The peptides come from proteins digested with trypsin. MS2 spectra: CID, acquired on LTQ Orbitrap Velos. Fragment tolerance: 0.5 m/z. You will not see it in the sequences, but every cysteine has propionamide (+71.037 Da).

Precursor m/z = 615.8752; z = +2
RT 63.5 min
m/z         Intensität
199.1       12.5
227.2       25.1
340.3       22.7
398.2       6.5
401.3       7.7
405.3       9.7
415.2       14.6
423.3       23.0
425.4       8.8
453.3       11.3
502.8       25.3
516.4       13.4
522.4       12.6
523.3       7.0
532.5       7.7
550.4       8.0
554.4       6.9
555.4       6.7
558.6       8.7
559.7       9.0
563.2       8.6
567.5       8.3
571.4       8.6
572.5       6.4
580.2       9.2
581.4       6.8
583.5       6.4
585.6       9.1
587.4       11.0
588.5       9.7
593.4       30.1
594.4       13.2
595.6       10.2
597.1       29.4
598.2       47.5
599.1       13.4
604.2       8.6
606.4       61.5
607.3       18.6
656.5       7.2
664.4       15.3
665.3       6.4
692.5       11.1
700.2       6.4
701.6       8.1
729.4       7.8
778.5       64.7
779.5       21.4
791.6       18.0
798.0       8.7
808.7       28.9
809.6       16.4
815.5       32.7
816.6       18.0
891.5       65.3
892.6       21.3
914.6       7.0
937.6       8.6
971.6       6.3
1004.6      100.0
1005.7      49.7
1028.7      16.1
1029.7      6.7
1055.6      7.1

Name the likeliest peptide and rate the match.
ILLLNAAVEFK, 0.99

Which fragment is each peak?
y3	423.3
y4	522.4
y5	593.4
y6	664.4
y7	778.5
y8	891.5
y9	1004.6
y9++	502.8
b2	227.2
b3	340.3
b4	453.3
b5	567.5
b8	808.7
b9	937.6
b5-NH3	550.4
b7-NH3	692.5
b8-NH3	791.6
a4	425.4
p-H2O++	606.4
y5 13C	594.4
y6 13C	665.3
y7 13C	779.5
b8 13C	809.6
y8 13C	892.6
y9 13C	1005.7

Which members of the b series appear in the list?
b2, b3, b4, b5, b8 and b9.